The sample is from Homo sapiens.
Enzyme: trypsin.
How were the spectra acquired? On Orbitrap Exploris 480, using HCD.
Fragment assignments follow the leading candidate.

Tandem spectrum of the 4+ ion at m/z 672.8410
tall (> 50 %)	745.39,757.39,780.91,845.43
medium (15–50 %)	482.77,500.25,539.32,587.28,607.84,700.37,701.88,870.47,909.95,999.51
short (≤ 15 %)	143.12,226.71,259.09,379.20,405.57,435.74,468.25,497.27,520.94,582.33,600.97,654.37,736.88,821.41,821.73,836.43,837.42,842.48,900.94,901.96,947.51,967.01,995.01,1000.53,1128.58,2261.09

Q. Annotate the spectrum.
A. 582.33 (y6); 482.77 (y9++); 539.32 (y10++); 607.84 (y11++); 405.57 (y11+++); 701.88 (y13++); 468.25 (y13+++); 745.39 (y14++); 497.27 (y14+++); 780.91 (y15++); 520.94 (y15+++); 845.43 (y16++); 909.95 (y17++); 995.01 (y19++); 500.25 (b4); 587.28 (b5); 700.37 (b6); 757.39 (b7); 379.20 (b7++); 870.47 (b8); 435.74 (b8++); 999.51 (b9); 1128.58 (b10); 947.51 (y9-NH3); 736.88 (y14-NH3++); 836.43 (y16-H2O++); 900.94 (y17-H2O++); 842.48 (a8); 259.09 (int EE)

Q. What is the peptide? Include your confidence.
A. REVDSIGLEEASGMHLPERPAAAPR, 99%